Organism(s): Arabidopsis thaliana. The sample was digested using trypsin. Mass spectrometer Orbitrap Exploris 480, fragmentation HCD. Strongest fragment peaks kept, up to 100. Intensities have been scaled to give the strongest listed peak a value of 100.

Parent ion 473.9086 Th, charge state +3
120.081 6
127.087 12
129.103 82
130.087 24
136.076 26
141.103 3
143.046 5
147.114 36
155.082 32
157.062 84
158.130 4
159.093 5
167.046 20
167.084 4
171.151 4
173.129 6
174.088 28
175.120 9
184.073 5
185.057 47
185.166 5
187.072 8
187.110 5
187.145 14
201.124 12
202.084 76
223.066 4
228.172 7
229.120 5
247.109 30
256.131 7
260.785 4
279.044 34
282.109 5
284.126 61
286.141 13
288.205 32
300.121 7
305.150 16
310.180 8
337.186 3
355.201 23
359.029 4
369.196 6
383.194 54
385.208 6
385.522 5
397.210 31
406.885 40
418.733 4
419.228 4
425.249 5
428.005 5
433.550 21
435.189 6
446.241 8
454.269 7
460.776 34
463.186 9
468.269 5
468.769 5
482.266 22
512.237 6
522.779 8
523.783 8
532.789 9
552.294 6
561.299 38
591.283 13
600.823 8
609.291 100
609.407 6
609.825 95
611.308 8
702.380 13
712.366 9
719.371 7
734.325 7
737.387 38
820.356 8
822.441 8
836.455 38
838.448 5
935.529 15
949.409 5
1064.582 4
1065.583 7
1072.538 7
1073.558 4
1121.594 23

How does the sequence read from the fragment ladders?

Taking the precursor at m/z 473.9086 with its charge of 3+, we get a neutral mass of 1418.704 Da.

y ions: C-terminus first, starting mass water plus a proton (19.018):
y1 147.114: +128.096 = K
y2 310.180: +163.066 = Y
y3 397.210: +87.030 = S
y4 512.237: +115.027 = D
y5 609.291: +97.054 = P
y6 737.387: +128.096 = K
y7 836.455: +99.068 = V
y8 935.529: +99.074 = V
y9 1064.582: +129.053 = E
y10 1121.594: +57.012 = G
The last y ion falls 298.12 short of MH+, which corresponds to an unread stretch

What the steps support is [298.12]GEVVKPDSYK; they leave the rest open.

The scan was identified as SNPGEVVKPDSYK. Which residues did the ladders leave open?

298.12 Da is SNP, whose residues add up to 298.128.
Whole peptide: calculated 1418.704 Da, measured 1418.704.

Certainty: 0.99
Ion assignments: PG-CO internal = 127.087, y1-H2O+ = 129.103, y1-NH3+ = 130.087, imm(Y) = 136.076, y1+ = 147.114, PG internal = 155.082, a2+ = 174.088, b2-H2O+ = 184.073, b2-NH3+ = 185.057, GE internal = 187.072, EV-CO internal = 201.124, b2+ = 202.084, VK internal = 228.172, EV internal = 229.120, b3-NH3+ = 282.109, PGE internal = 284.126, GEV internal = 286.141, PDS internal = 300.121, y5++ = 305.150, y2+ = 310.180, y6++ = 369.196, PGEV internal = 383.194, GEVV internal = 385.208, y3+ = 397.210, y11+++ = 406.885, y7++ = 418.733, b9-NH3++ = 446.241, PDSY internal = 463.186, y8++ = 468.269, y8++ iso1 = 468.769, PGEVV internal = 482.266, y4+ = 512.237, y9-H2O++ = 523.783, y9++ = 532.789, y10-H2O++ = 552.294, y10++ = 561.299, y5-H2O+ = 591.283, y11-H2O++ = 600.823, y5+ = 609.291, y11++ = 609.825, y6-H2O+ = 719.371, y6+ = 737.387, y7+ = 836.455, y8+ = 935.529, y9+ = 1064.582, y10+ = 1121.594